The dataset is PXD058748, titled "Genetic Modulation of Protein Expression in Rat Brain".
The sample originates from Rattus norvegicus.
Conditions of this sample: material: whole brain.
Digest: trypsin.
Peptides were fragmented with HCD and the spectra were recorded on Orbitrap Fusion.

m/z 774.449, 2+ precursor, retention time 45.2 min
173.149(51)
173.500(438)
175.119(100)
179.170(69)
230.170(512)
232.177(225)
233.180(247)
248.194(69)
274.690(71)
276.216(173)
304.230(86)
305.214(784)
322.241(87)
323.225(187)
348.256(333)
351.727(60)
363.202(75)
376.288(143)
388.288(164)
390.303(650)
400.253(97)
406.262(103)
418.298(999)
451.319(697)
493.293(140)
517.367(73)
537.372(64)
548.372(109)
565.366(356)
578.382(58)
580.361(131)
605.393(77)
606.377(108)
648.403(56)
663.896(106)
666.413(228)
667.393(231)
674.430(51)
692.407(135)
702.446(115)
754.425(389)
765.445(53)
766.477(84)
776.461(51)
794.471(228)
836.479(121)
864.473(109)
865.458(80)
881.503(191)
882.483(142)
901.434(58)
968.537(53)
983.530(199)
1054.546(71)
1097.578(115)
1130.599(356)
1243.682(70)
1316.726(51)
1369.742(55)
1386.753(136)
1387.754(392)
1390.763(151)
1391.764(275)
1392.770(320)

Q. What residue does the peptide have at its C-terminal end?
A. Residue: lysine (K).

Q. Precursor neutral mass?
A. 1546.883 Da, where the mass equals 2 times (m/z − 1.00728).

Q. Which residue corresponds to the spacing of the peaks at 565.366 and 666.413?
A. The separation is 101.047, consistent with threonine (T) at residue mass 101.048.

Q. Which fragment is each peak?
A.
* 418.298 = b1
* 305.214 = whole tag
* 451.319 = y1
* 390.303 = a1
* 754.425 = y4
* 565.366 = b2
* 1130.599 = y7
* 667.393 = y3
* 666.413 = b3
* 794.471 = b4
* 983.530 = y6
* 881.503 = b5
* 882.483 = y5
* 580.361 = y2
* 1097.578 = b7
* 864.473 = b5-NH3
* 766.477 = a4
* 865.458 = y5-NH3
* 537.372 = a2
* 648.403 = b3-H2O
* 765.445 = prec-H2O²⁺
* 968.537 = b6
* 776.461 = b4-H2O

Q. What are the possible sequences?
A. [TMTpro]-IFTQSSEK[TMTpro] (99%)

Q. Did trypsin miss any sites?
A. Zero.

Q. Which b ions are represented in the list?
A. b1, b2, b3, b4, b5, b6 and b7.

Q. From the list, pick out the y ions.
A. y1, y2, y3, y4, y5, y6 and y7.

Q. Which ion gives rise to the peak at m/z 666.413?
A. The ion at m/z 666.413 is b3, corresponding to the first 3 residues (IFT), charge 1+.